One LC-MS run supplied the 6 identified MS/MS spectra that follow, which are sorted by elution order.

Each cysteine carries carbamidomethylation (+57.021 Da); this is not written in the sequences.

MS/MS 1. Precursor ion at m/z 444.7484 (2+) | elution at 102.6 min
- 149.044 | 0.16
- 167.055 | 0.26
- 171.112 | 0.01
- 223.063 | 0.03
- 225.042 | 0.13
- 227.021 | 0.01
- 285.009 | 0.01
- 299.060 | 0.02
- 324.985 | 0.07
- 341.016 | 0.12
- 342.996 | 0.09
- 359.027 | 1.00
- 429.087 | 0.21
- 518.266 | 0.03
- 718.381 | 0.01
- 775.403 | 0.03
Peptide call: LGSLSQQR
Certainty: 90%
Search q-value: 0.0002
Peaks accounted for: 171.112 is b2 | 518.266 is y4 | 718.381 is y6 | 775.403 is y7

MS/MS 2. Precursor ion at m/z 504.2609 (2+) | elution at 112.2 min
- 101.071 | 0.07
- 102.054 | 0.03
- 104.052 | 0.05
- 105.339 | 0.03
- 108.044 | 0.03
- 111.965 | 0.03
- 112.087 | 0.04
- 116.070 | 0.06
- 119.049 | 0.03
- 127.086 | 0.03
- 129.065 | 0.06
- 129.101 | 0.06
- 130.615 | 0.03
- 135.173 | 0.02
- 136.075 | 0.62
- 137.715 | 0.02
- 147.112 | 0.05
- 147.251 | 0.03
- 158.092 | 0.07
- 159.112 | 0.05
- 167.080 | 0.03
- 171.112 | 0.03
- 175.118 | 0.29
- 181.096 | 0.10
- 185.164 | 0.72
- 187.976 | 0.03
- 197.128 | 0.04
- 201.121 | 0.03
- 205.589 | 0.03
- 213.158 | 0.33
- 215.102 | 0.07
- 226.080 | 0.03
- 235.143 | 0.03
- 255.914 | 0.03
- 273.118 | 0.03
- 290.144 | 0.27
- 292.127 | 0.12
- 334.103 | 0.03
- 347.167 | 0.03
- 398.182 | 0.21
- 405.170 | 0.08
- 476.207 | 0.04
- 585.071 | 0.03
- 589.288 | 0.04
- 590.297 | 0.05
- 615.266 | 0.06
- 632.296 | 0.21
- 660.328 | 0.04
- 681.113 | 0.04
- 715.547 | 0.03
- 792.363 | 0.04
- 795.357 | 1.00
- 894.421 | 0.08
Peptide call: LVYQVDDR
Certainty: 99%
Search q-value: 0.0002
Peaks accounted for: 101.071 is imm. Q | 112.087 is imm. R-NH3 | 136.075 is imm. Y | 158.092 is y1-NH3 | 175.118 is y1 | 185.164 is a2 | 213.158 is b2 | 215.102 is int(VD) | 273.118 is y2-NH3 | 290.144 is y2 | 292.127 is int(YQ) | 398.182 is y6^2+ | 405.170 is y3 | 615.266 is y5-NH3 | 632.296 is y5 | 795.357 is y6 | 894.421 is y7

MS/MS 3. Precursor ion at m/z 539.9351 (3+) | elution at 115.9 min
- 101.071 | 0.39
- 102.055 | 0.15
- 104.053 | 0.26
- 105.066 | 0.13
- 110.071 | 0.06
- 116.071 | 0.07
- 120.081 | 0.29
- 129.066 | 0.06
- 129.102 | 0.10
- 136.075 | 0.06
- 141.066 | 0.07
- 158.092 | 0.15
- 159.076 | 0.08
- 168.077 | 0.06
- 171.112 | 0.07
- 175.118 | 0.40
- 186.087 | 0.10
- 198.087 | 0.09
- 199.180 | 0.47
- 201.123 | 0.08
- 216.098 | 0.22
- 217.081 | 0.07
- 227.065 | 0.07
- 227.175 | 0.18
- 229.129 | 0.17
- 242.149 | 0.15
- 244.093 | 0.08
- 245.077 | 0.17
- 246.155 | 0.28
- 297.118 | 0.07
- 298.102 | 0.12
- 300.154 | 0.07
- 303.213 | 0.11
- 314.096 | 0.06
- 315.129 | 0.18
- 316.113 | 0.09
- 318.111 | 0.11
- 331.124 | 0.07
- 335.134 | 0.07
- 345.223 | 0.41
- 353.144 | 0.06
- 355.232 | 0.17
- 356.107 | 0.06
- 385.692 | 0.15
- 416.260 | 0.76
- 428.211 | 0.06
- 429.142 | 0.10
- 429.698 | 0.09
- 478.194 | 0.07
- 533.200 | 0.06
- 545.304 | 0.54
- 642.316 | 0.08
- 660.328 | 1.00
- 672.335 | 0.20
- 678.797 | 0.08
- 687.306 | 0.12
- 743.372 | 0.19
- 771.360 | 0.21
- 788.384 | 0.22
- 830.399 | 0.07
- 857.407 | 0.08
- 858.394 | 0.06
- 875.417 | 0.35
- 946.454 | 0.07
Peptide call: LLQGEMASQDEAVAR
Certainty: 99%
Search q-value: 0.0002
Peaks accounted for: 101.071 is imm. Q | 102.055 is imm. E | 104.053 is imm. M | 141.066 is int(AS-H2O) | 158.092 is y1-NH3 | 159.076 is int(AS) | 171.112 is int(AV) | 175.118 is y1 | 186.087 is int(QG) | 198.087 is int(SQ-H2O) | 199.180 is a2 | 216.098 is int(SQ) | 217.081 is int(DE-CO) | 227.065 is int(DE-H2O) | 227.175 is b2 | 229.129 is y2-NH3 | 242.149 is int(LQ) | 244.093 is int(QD) | 245.077 is int(DE) | 246.155 is y2 | 297.118 is int(QGE-H2O) | 298.102 is int(DEA-H2O) | 300.154 is int(EAV) | 315.129 is int(QGE) | 316.113 is int(DEA) | 318.111 is int(GEM) | 331.124 is int(SQD) | 345.223 is y3 | 355.232 is b3 | 385.692 is y7-H2O^2+ | 416.260 is y4 | 428.211 is int(LQGE) | 429.698 is y8-NH3^2+ | 545.304 is y5 | 642.316 is y6-H2O | 660.328 is y6 | 672.335 is b6 | 687.306 is y13-H2O^2+ | 743.372 is b7 | 771.360 is y7-NH3 | 788.384 is y7 | 830.399 is b8 | 857.407 is y8-H2O | 858.394 is y8-NH3 | 875.417 is y8 | 946.454 is y9

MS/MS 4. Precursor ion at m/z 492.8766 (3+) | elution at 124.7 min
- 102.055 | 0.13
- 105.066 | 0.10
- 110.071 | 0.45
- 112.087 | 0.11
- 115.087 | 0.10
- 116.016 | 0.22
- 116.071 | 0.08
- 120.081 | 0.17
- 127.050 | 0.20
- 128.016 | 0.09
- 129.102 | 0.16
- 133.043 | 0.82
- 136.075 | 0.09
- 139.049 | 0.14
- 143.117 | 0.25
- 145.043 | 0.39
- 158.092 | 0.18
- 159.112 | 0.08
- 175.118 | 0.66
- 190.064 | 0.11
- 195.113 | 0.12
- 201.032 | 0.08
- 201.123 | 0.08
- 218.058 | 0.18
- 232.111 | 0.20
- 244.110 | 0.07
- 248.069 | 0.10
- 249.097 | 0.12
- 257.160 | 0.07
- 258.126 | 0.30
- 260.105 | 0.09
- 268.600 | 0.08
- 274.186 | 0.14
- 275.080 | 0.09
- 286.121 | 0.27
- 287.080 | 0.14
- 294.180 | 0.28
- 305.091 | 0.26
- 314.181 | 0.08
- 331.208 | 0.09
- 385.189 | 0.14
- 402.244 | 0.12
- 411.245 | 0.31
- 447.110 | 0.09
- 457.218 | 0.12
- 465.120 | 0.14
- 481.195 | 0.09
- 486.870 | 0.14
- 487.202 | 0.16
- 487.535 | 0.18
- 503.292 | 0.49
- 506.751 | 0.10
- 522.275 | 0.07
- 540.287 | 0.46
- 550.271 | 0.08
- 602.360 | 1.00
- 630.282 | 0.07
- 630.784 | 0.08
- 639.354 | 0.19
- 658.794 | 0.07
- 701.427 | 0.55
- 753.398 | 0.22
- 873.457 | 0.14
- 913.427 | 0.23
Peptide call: CGSCVCNVEHVR
Certainty: 99%
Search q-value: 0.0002
Peaks accounted for: 102.055 is imm. E | 110.071 is imm. H | 112.087 is imm. R-NH3 | 133.043 is a1 | 158.092 is y1-NH3 | 175.118 is y1 | 190.064 is a2 | 218.058 is b2 | 232.111 is int(CV-CO) | 248.069 is int(SC) | 257.160 is y2-NH3 | 260.105 is int(CV) | 274.186 is y2 | 275.080 is int(CN) | 287.080 is b3-H2O | 305.091 is b3 | 411.245 is y3 | 447.110 is b4-H2O | 457.218 is y7^2+ | 465.120 is b4 | 486.870 is parent-H2O^3+ | 487.202 is parent-NH3^3+ | 487.535 is parent-NH3^3+ isotope | 506.751 is y8^2+ | 522.275 is y4-H2O | 540.287 is y4 | 630.282 is y10^2+ | 630.784 is y10^2+ isotope | 639.354 is y5 | 658.794 is y11^2+ | 753.398 is y6 | 913.427 is y7

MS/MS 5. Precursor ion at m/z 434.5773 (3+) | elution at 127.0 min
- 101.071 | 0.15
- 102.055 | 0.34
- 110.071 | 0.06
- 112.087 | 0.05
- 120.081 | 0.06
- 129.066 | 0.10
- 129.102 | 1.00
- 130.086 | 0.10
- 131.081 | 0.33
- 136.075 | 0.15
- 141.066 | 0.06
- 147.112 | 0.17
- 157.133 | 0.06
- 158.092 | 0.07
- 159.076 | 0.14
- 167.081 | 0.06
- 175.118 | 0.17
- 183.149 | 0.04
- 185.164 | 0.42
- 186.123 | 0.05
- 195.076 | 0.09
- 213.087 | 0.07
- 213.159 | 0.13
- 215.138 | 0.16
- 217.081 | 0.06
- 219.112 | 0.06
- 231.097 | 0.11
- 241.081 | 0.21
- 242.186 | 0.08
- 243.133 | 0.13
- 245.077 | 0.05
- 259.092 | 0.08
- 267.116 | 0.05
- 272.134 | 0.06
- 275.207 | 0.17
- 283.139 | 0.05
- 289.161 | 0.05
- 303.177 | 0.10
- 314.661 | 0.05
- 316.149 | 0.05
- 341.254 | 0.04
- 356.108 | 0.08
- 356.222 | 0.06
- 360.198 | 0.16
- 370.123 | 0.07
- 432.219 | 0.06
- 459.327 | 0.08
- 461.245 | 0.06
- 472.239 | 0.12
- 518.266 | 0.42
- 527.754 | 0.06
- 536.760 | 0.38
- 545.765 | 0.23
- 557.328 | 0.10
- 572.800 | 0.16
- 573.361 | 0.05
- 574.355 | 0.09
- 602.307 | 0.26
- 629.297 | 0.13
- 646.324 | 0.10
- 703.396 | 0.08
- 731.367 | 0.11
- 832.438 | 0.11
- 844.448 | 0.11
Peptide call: LKVSEVQGTANR
Certainty: 99%
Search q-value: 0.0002
Peaks accounted for: 101.071 is imm. Q | 102.055 is imm. E | 112.087 is imm. R-NH3 | 158.092 is y1-NH3 | 175.118 is y1 | 242.186 is b2 | 272.134 is y2-NH3 | 289.161 is y2 | 314.661 is y6-H2O^2+ | 341.254 is b3 | 360.198 is y3 | 461.245 is y4 | 518.266 is y5 | 557.328 is b5 | 629.297 is y6-NH3 | 646.324 is y6
Likely co-fragmented peptide: VLEEEEDAIKK (3+, m/z 434.90): 147.112 is y1 | 213.159 is b2 | 275.207 is y2 | 459.327 is y4 | 574.355 is y5 | 703.396 is y6 | 832.438 is y7

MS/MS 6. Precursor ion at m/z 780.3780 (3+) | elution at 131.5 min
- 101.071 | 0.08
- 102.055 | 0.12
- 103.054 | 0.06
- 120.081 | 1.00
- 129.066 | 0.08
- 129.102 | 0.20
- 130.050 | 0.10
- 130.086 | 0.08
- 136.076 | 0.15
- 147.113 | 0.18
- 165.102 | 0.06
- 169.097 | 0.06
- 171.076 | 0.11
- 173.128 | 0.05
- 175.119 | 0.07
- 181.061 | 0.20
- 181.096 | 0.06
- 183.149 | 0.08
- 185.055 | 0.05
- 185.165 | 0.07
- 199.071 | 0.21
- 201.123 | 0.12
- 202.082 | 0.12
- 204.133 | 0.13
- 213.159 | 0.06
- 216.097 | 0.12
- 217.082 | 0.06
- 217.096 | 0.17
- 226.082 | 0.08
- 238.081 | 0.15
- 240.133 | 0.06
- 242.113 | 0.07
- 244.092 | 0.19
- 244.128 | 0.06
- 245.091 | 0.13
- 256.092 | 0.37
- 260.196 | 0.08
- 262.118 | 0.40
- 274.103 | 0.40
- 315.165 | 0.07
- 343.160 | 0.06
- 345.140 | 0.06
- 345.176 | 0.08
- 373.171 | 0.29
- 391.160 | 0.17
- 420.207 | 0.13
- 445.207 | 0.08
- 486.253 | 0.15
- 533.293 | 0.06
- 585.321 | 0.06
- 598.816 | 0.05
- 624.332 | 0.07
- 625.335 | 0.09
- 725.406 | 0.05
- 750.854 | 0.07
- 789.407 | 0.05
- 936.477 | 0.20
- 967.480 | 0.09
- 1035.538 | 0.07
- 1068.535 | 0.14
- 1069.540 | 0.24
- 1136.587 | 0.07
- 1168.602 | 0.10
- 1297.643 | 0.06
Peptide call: (ac)-SSGVLVNSECQTVFQQLSEGK
Certainty: 99%
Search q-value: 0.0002
Peaks accounted for: 101.071 is imm. Q | 102.055 is a1 | 120.081 is imm. F | 129.102 is y1-H2O | 130.050 is b1 | 130.086 is y1-NH3 | 147.113 is y1 | 173.128 is int(TV-CO) | 185.165 is int(VL-CO) | 199.071 is b2-H2O | 201.123 is int(TV) | 202.082 is int(NS) | 204.133 is y2 | 213.159 is int(VL) | 217.082 is b2 | 244.128 is int(SGV) | 256.092 is b3-H2O | 274.103 is b3 | 315.165 is y3-H2O | 345.176 is a4 | 373.171 is b4 | 420.207 is y4 | 486.253 is b5 | 533.293 is y5 | 585.321 is b6 | 789.407 is y7 | 936.477 is y8 | 1035.538 is y9 | 1136.587 is y10

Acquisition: The sample derives from Brugia malayi. Sample details: material: whole worms; time: adult male; treatment: PNGase F deglycosylation in 18O water; extract: total tryptic peptides (no enrichment). Peptides were generated by digestion with trypsin. Acquisition instrument: Q Exactive.